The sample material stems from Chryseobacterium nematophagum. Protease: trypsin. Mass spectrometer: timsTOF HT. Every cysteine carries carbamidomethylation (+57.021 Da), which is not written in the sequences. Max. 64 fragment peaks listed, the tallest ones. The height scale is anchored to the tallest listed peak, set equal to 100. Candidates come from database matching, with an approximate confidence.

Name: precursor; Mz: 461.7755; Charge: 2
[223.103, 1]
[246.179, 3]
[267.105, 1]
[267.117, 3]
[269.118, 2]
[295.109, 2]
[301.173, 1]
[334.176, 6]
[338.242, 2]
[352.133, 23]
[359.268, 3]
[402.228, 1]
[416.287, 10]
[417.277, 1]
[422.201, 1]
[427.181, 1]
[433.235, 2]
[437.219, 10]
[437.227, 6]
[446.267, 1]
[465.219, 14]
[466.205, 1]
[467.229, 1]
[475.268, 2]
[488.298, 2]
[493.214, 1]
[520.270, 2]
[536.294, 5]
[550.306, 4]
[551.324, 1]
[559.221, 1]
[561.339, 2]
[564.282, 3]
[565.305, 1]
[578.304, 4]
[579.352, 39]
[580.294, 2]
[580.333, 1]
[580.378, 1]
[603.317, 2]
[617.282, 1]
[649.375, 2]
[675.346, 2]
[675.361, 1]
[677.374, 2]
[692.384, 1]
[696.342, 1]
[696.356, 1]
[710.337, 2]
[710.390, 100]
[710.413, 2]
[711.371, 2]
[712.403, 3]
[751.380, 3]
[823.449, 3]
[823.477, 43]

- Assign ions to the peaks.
  m/z 246.179: y2
m/z 267.117: int MY-28
m/z 295.109: int MY
m/z 334.176: int YGI
m/z 352.133: int MYG
m/z 359.268: y3
m/z 416.287: y4
m/z 465.219: int LMYG
m/z 536.294: a5
m/z 564.282: b5
m/z 579.352: y5
m/z 649.375: a6
m/z 677.374: b6
m/z 710.390: y6
m/z 823.477: y7

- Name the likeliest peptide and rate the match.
  VLMYGIVK (very high, 99%)